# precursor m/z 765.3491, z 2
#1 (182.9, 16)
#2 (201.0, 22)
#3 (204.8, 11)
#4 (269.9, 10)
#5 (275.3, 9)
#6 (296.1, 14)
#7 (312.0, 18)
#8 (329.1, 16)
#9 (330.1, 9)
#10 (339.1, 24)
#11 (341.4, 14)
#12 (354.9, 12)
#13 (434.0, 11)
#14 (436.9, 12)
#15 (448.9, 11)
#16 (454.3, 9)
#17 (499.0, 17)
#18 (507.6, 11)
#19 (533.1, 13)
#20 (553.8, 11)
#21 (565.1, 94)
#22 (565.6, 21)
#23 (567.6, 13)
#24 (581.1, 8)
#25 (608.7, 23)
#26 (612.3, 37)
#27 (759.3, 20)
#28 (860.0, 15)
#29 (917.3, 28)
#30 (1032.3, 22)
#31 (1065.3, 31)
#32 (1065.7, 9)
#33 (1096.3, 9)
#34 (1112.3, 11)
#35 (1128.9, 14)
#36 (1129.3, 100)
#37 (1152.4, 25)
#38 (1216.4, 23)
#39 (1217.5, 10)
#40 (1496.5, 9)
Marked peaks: 182.9 is b2-H2O, 201.0 is b2, 296.1 is b3-H2O, 312.0 is y3-NH3, 329.1 is y3, 507.6 is y10-H2O++, 565.1 is y11++, 608.7 is y12++, 612.3 is y6, 759.3 is y7, 917.3 is y9, 1032.3 is y10, 1112.3 is y11-NH3, 1129.3 is y11, 1216.4 is y12, 1217.5 is y12 isotope
Ranking:
1. EAISPDGTM(ox)PADGPR (99%)
Modifications: oxidation on M9
Chemical formula: C62H100N18O25S
Theoretical neutral mass: 1528.6828 Da
Mass error: +0.6 ppm
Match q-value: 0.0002
Observed mass: 1528.684 Da
Residues whose order the peaks leave open: E1-A2, G7-T8, P10-D12, G13-R15

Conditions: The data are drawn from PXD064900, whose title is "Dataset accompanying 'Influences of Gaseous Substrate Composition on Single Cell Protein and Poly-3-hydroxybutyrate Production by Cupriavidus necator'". The sample originates from Cupriavidus necator H16. Sample conditions: strain: H16 (ATCC 17699); material: cell pellet; medium: defined minimal medium DSM 55 modified. Cleavage enzyme: trypsin. These spectra were measured on Orbitrap Fusion Lumos. Fragments were measured at unit resolution, so match them within 0.5 m/z.